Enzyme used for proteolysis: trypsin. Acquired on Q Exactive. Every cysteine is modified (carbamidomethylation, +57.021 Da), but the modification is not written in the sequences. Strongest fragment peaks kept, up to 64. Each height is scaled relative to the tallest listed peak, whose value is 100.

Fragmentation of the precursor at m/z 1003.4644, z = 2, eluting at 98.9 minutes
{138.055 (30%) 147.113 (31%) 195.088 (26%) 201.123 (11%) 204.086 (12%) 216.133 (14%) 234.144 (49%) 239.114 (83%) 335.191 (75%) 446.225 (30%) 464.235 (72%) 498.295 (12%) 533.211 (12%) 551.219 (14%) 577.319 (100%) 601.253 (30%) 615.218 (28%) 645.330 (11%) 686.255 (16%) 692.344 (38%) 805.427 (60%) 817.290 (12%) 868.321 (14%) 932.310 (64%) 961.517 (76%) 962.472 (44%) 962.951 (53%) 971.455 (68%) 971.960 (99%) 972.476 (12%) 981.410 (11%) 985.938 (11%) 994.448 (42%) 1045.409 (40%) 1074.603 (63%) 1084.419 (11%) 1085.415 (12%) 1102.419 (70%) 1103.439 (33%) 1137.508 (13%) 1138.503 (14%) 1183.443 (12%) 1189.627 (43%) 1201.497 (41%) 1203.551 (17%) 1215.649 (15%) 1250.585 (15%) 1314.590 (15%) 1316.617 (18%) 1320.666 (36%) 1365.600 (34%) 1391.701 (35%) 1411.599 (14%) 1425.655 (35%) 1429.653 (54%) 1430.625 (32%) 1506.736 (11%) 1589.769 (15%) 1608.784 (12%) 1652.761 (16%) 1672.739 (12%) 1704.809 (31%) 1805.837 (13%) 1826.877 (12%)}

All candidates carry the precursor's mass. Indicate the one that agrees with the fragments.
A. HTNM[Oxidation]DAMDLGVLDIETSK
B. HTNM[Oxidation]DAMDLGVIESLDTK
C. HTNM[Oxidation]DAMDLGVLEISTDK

Chosen: A (HTNM[Oxidation]DAMDLGVLDIETSK). b and y ions matched: 23 for A, 19 for B and 19 for C.

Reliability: high, 99%
Explained peaks: 147.113 = y1+ | 216.133 = y2-H2O+ | 234.144 = y2+ | 239.114 = b2+ | 335.191 = y3+ | 446.225 = y4-H2O+ | 464.235 = y4+ | 551.219 = b5-CH4SO+ | 577.319 = y5+ | 601.253 = b11++ | 615.218 = b5+ | 686.255 = b6+ | 692.344 = y6+ | 805.427 = y7+ | 817.290 = b7+ | 868.321 = b8-CH4SO+ | 932.310 = b8+ | 961.517 = y9+ | 981.410 = b9-CH4SO+ | 994.448 = p-H2O++ | 1045.409 = b9+ | 1074.603 = y10+ | 1084.419 = b10-H2O+ | 1085.415 = b10-H2O+ 13C | 1102.419 = b10+ | 1189.627 = y11+ | 1201.497 = b11+ | 1250.585 = b12-CH4SO+ | 1314.590 = b12+ | 1320.666 = y12+ | 1365.600 = b13-CH4SO+ | 1391.701 = y13+ | 1411.599 = b13-H2O+ | 1506.736 = y14+ | 1589.769 = y15-CH4SO+